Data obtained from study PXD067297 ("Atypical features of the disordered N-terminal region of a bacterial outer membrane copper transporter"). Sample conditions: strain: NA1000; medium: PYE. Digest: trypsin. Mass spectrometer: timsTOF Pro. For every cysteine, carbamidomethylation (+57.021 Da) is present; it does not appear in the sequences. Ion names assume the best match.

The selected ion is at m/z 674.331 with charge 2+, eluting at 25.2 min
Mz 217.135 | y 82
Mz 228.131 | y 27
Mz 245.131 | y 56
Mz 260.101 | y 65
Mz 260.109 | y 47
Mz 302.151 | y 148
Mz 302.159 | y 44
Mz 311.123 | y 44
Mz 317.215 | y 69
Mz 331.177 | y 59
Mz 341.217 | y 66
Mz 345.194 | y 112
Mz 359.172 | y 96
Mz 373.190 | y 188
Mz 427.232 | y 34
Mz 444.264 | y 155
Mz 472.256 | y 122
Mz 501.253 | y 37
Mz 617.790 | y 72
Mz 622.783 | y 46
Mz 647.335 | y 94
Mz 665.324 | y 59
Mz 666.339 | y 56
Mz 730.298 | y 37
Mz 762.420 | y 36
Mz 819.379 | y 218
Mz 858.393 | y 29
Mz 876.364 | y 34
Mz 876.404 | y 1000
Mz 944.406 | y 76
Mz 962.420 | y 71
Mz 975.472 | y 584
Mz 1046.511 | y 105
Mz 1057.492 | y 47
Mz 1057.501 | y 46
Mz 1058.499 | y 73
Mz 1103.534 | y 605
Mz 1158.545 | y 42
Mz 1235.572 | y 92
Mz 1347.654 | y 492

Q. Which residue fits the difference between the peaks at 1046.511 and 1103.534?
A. The gap amounts to 57.023; the matching residue is glycine (G) at residue mass 57.021.

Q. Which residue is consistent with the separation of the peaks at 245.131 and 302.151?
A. Gap: 57.020 | Match: glycine (G) | Residue mass: 57.021

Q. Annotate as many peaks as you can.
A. 317.22 is y_3 +GLK | 647.34 is y_7 | 819.38 is y_9 +GD | 876.40 is y_10 +G | 975.47 is y_11 +V | 1046.51 is y_12 +A | 1103.53 is y_13 +G | 617.79 is y_14(2+) +M | 245.13 is b_2 +LM | 302.15 is b_3 +G | 373.19 is b_4 +A | 472.26 is b_5 +V | 858.39 is y_10-H2O | 217.14 is a_2 | 345.19 is a_4 | 444.26 is a_5 | 665.32 is precursor-H2O(2+) | 1347.65 is precursor | 359.17 is internal MGAV

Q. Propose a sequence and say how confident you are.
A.
- LMGAVGGDDSGAGLK [secure, 99%]

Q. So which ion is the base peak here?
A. Peak at m/z 876.404, assigned y_10: the last 10 residues (GGDDSGAGLK), charge 1+.

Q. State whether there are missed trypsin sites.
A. None present.

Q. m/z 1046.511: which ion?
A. m/z 1046.511 is y_12: the last 12 residues (AVGGDDSGAGLK), charge 1+.